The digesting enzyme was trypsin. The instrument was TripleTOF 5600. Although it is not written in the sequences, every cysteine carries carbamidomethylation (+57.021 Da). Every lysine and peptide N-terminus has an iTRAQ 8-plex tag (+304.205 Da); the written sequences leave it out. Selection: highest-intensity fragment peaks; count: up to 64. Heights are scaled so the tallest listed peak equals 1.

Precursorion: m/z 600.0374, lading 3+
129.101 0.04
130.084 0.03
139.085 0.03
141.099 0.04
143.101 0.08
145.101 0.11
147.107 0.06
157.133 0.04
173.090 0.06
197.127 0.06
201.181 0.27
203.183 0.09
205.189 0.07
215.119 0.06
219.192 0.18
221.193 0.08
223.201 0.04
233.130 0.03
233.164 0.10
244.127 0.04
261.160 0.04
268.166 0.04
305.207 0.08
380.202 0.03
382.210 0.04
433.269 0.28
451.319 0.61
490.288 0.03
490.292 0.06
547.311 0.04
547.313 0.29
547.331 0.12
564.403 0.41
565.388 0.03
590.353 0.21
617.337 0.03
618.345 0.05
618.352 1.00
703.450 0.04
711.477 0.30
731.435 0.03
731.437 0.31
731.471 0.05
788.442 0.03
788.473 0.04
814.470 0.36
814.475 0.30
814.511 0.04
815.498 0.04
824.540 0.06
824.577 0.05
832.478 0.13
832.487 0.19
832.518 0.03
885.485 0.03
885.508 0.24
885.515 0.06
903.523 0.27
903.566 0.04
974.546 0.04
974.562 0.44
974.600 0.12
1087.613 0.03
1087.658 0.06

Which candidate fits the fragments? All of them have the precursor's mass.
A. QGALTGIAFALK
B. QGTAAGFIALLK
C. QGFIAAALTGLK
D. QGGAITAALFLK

Answer D: QGGAITAALFLK.

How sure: 0.99
Annotation: int. LF-CO at 233.164 | int. TAA at 244.127 | int. LF at 261.160 | b(1) at 433.269 | y(1) at 451.319 | b(2) at 490.292 | b(3) at 547.313 | y(2) at 564.403 | a(4) at 590.353 | b(4) at 618.352 | y(3) at 711.477 | b(5) at 731.435 | b(6)-H2O at 814.475 | y(4) at 824.540 | b(6) at 832.487 | b(7)-H2O at 885.508 | b(7) at 903.523 | b(8) at 974.562 | b(9) at 1087.658